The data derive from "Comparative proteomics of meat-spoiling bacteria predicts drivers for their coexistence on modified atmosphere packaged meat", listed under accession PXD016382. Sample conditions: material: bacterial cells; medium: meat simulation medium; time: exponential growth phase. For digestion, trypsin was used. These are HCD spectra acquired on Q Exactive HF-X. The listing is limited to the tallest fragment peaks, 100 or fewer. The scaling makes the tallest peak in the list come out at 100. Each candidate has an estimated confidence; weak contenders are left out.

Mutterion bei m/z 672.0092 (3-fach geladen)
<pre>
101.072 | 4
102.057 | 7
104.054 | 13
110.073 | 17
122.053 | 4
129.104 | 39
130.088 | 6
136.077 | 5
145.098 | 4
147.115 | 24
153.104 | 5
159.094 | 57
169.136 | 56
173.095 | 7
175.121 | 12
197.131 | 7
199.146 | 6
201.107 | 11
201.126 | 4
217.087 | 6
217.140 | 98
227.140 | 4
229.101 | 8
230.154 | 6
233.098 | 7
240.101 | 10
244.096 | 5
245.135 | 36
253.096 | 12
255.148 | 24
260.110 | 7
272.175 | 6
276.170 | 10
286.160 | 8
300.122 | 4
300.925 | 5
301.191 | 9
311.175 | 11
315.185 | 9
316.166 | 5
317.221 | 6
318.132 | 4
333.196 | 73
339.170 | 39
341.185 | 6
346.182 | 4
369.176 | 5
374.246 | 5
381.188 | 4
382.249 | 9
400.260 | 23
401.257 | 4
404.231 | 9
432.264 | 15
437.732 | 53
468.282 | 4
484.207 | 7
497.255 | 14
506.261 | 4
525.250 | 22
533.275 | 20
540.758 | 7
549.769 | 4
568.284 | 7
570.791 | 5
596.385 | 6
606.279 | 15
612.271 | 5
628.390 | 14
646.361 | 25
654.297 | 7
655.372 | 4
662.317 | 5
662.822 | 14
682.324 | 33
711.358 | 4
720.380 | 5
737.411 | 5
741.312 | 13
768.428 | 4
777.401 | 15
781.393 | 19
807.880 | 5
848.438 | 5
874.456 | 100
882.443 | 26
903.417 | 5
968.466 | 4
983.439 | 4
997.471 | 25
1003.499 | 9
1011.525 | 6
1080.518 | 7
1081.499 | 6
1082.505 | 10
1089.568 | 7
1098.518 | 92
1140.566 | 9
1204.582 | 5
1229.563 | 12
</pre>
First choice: ATKVPVGDDQEPMLEQTR (confidence 99%)
Mods: none | Error: +10.9 ppm | Cleavages seen: 13 of 17 | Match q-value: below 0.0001 | Measured neutral mass: 2013.006 Da | Residues whose order the peaks leave open: A1-T2, P5-V6, G7-D8, D9-Q10
Annotation:
  175.121 y1
  276.170 y2
  404.231 y3
  533.275 y4
  646.361 y5
  777.401 y6
  874.456 y7
  437.732 y7^2
  1003.499 y8
  807.880 y14^2
  173.095 b2
  301.191 b3
  400.260 b4
  596.385 b6
  768.428 b8
  1011.525 b10
  506.261 b10^2
  1140.566 b11
  570.791 b11^2
  1229.563 y10-17
  382.249 b4-18
  497.255 b10-18^2
  145.098 a2
  484.207 internal-PVGDD
  612.271 internal-PVGDDQ
  101.072 imm(Q)
  102.057 imm(E)
  104.054 imm(M)